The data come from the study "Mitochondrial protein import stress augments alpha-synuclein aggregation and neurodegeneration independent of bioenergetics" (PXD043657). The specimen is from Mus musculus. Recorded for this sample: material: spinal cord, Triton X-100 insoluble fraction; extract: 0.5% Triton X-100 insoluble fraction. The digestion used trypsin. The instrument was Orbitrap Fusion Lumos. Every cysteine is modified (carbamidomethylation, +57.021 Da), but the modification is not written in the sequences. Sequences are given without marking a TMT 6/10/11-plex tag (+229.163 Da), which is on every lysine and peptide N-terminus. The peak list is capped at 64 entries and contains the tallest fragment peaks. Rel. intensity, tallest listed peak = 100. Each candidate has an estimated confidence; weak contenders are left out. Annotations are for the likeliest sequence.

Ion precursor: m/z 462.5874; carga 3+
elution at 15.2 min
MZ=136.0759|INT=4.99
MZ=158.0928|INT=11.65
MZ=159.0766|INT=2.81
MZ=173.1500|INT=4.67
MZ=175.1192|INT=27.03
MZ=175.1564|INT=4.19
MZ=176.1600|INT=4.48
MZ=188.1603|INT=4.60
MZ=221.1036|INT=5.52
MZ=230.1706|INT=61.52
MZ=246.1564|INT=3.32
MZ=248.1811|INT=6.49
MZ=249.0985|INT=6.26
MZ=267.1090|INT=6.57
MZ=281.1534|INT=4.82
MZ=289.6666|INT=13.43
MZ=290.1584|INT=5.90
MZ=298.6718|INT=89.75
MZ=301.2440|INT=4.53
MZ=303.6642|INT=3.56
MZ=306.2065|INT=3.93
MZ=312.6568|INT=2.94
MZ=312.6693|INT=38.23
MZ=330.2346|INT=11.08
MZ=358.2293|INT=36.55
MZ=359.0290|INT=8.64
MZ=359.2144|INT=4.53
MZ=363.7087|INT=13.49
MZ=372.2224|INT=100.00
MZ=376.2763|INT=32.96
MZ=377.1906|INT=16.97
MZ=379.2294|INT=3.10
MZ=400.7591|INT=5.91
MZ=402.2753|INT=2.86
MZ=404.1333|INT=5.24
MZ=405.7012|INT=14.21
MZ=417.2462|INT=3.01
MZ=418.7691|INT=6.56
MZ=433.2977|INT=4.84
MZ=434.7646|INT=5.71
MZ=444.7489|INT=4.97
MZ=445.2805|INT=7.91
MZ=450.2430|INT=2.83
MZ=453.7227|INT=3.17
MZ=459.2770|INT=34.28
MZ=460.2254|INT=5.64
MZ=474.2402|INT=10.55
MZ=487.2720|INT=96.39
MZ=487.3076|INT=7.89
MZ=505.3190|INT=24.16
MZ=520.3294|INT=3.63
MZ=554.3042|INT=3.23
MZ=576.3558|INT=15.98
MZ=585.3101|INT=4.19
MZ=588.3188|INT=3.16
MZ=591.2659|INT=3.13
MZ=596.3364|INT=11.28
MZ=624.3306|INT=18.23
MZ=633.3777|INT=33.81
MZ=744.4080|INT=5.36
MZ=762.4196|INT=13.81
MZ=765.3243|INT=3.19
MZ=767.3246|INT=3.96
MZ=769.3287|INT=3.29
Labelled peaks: 376.28 is y1; 505.32 is y2; 576.36 is y3; 633.38 is y4; 762.42 is y5; 450.24 is y6++; 358.23 is b1; 487.27 is b2; 624.33 is b3; 312.67 is b3++; 377.19 is b4++; 405.70 is b5++; 487.31 is y2-H2O; 744.41 is y5-H2O; 303.66 is b3-H2O++; 330.23 is a1; 459.28 is a2; 596.34 is a3; 249.10 is internal EH-H2O; 267.11 is internal EH; 230.17 is tag ion
Putative peptide: QEHEGAEK
Confidence in the match: almost certain
Modifications: only the fixed ones | Monoisotopic mass: 1384.7352 Da | Matched intensity: 53% | Cleavages seen: 7 of 7 | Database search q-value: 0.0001 | Source protein: Cytospin-B (Specc1, Q5SXY1) | Residues: 155-162 | Organism: Mus musculus | Measured neutral mass: 1384.740 Da | Residues whose order the peaks leave open: none